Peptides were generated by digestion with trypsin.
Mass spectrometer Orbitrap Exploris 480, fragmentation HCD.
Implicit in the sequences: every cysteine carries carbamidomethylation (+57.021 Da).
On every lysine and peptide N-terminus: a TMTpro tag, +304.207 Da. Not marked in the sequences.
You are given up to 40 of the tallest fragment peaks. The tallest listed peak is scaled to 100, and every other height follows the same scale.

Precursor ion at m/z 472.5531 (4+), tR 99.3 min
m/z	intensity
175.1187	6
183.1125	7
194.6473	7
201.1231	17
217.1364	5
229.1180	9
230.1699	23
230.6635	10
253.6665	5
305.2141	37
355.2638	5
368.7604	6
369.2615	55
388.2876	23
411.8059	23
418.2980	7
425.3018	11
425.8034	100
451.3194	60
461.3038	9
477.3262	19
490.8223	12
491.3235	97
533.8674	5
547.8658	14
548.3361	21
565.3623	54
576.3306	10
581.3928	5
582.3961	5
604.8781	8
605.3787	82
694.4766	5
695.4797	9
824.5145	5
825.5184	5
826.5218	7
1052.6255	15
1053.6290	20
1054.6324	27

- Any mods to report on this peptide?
  Modifications to report: none.

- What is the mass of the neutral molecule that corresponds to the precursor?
  The m/z less the proton mass (1.00728), all multiplied by 4, is 1886.183 Da.

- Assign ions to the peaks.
  LD-CO internal	201.12
LD internal	229.12
intact tag	305.21
b1 2+	369.26
b2 2+	425.80
y1	451.32
b3 2+	491.32
b4 2+	547.87
y2-NH3	548.34
y2	565.36
b5 2+	605.38

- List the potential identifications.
  KLMLDLNK, probability 99%

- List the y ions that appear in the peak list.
  y1 and y2.

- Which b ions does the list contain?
  b1, b2, b3, b4 and b5.